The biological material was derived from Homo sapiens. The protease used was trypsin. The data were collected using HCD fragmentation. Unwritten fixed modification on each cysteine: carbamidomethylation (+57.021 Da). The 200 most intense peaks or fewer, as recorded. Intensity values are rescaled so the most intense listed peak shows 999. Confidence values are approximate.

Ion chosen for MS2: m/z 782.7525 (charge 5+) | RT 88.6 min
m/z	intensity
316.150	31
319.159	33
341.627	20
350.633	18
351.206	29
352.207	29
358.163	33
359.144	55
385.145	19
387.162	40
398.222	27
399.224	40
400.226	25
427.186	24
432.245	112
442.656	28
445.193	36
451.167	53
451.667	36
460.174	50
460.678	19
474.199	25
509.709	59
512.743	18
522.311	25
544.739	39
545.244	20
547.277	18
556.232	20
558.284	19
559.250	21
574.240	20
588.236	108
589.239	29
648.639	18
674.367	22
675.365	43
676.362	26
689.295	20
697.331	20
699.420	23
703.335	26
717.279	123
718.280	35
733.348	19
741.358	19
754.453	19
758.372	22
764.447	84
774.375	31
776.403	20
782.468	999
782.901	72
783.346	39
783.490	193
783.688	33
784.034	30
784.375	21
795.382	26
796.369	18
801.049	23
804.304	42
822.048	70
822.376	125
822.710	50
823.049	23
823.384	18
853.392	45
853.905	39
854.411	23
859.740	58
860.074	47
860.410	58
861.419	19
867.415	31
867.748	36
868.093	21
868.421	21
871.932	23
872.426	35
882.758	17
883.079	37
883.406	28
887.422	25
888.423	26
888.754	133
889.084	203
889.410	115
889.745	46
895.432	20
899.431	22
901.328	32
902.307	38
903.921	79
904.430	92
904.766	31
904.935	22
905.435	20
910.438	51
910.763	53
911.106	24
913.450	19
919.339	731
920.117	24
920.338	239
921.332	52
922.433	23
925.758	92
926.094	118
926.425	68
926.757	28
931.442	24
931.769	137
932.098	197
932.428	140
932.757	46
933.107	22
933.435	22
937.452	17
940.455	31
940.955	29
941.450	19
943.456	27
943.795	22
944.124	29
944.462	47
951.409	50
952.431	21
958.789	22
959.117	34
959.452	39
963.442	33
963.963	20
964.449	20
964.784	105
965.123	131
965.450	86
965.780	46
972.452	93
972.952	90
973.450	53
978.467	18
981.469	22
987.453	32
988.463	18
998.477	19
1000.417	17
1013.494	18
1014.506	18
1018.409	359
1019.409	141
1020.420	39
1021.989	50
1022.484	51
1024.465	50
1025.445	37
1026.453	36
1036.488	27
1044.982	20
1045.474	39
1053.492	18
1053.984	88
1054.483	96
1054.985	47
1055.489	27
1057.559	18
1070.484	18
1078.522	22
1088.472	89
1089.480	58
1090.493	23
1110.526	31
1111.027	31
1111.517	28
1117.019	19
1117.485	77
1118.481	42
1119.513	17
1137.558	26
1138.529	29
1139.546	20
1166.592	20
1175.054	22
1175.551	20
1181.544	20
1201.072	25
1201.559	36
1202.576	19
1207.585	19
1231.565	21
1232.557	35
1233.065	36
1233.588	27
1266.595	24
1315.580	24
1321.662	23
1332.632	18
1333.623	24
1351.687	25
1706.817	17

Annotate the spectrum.
* 319.159 = y(3)
* 432.245 = y(4)
* 547.277 = y(5)
* 822.376 = y(7)
* 951.409 = y(8)
* 1088.472 = y(9)
* 544.739 = y(9)^2+
* 1201.559 = y(10)
* 774.375 = y(13)^2+
* 853.392 = y(15)^2+
* 903.921 = y(16)^2+
* 972.452 = y(17)^2+
* 648.639 = y(17)^3+
* 1053.984 = y(18)^2+
* 1110.526 = y(19)^2+
* 1175.054 = y(20)^2+
* 1232.557 = y(21)^2+
* 822.048 = y(21)^3+
* 859.740 = y(22)^3+
* 1332.632 = y(23)^2+
* 888.754 = y(23)^3+
* 931.769 = y(24)^3+
* 964.784 = y(25)^3+
* 387.162 = b(3)
* 474.199 = b(4)
* 588.236 = b(5)
* 717.279 = b(6)
* 359.144 = b(6)^2+
* 804.304 = b(7)
* 919.339 = b(8)
* 460.174 = b(8)^2+
* 1018.409 = b(9)
* 509.709 = b(9)^2+
* 1117.485 = b(10)
* 559.250 = b(10)^2+
* 758.372 = y(7)-CH4SO
* 1024.465 = y(9)-CH4SO
* 512.743 = y(9)-CH4SO^2+
* 1137.558 = y(10)-CH4SO
* 940.455 = y(17)-CH4SO^2+
* 963.442 = y(17)-H2O^2+
* 1021.989 = y(18)-CH4SO^2+
* 1044.982 = y(18)-H2O^2+
* 1045.474 = y(18)-NH3^2+
* 1078.522 = y(19)-CH4SO^2+
* 350.633 = b(6)-NH3^2+
* 901.328 = b(8)-H2O
* 902.307 = b(8)-NH3
* 451.167 = b(8)-H2O^2+
* 1000.417 = b(9)-H2O
* 1089.480 = a(10)
* 316.150 = int VES
* 358.163 = int LDE
* 445.193 = int ESLD
* 451.667 = b(8)-H2O^2+ isotope
* 460.678 = b(8)^2+ isotope
* 545.244 = y(9)^2+ isotope
* 589.239 = b(5) isotope
* 718.280 = b(6) isotope
* 823.384 = y(7) isotope
* 860.074 = y(22)^3+ isotope
* 860.410 = y(22)^3+ 2nd isotope
* 889.084 = y(23)^3+ isotope
* 904.430 = y(16)^2+ isotope
* 904.935 = y(16)^2+ 2nd isotope
* 905.435 = y(16)^2+ 3rd isotope
* 920.338 = b(8) isotope
* 932.098 = y(24)^3+ isotope
* 932.428 = y(24)^3+ 2nd isotope
* 932.757 = y(24)^3+ 3rd isotope
* 940.955 = y(17)-CH4SO^2+ isotope
* 941.450 = y(17)-CH4SO^2+ 2nd isotope
* 965.123 = y(25)^3+ isotope
* 965.450 = y(25)^3+ 2nd isotope
* 965.780 = y(25)^3+ 3rd isotope
* 972.952 = y(17)^2+ isotope
* 973.450 = y(17)^2+ 2nd isotope
* 1019.409 = b(9) isotope
* 1020.420 = b(9) 2nd isotope
* 1022.484 = y(18)-CH4SO^2+ isotope
* 1054.483 = y(18)^2+ isotope
* 1054.985 = y(18)^2+ 2nd isotope
* 1055.489 = y(18)^2+ 3rd isotope
* 1111.027 = y(19)^2+ isotope
* 1118.481 = b(10) isotope
* 1175.551 = y(20)^2+ isotope
* 1233.065 = y(21)^2+ isotope

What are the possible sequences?
RDDSNESDVVESLDEIYHTGTFAQIHEM[Oxidation]QDLGDK
Match probability: 99%

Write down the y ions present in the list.
y3, y4, y5, y7, y8, y9, y10, y13, y15, y16, y17, y18, y19, y20, y21, y22, y23, y24 and y25.

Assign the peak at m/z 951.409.
The peak at m/z 951.409 is assigned to y(8), which represents the last 8 residues (EMQDLGDK), charge 1+.

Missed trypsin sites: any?
Yes, 1: after R1.

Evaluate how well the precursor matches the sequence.
The calculated value is m/z 782.7529, and the resulting error is -0.6 ppm.